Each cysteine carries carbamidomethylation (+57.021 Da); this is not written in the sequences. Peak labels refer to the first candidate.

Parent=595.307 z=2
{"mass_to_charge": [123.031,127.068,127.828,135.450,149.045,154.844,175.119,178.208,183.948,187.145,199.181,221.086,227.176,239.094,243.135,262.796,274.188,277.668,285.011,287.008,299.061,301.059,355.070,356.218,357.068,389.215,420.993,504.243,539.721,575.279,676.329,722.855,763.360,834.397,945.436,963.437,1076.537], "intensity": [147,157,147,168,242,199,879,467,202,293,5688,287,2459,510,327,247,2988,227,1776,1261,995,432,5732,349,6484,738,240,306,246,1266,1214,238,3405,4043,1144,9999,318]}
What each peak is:
- 175.12: y1
- 274.19: y2
- 389.22: y3
- 504.24: y4
- 575.28: y5
- 676.33: y6
- 763.36: y7
- 834.40: y8
- 963.44: y9
- 1076.54: y10
- 227.18: b2
- 356.22: b3
- 945.44: y9-H2O
- 199.18: a2
- 243.14: IE internal
Best hit: LIEASTADDVR (confidence 99%)
Chemical formula: C49H84N14O20; Explained intensity: 63%; Cleavages seen: 10 of 10; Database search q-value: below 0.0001; Measured neutral mass: 1188.599 Da

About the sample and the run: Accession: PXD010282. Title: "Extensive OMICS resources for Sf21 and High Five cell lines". Species in the dataset: Spodoptera frugiperda and Trichoplusia ni. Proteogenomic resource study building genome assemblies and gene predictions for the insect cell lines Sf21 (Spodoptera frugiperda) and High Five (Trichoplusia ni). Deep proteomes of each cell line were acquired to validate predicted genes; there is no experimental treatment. Conditions of this sample: strain: High Five; material: cells; extract: tryptic peptides, high pH reversed-phase prefractionated; method: MaxQuant Andromeda peak list, HCD FTMS. The protease here was trypsin. Fragment peaks have been charge-reduced to 1+ wherever their charge could be determined.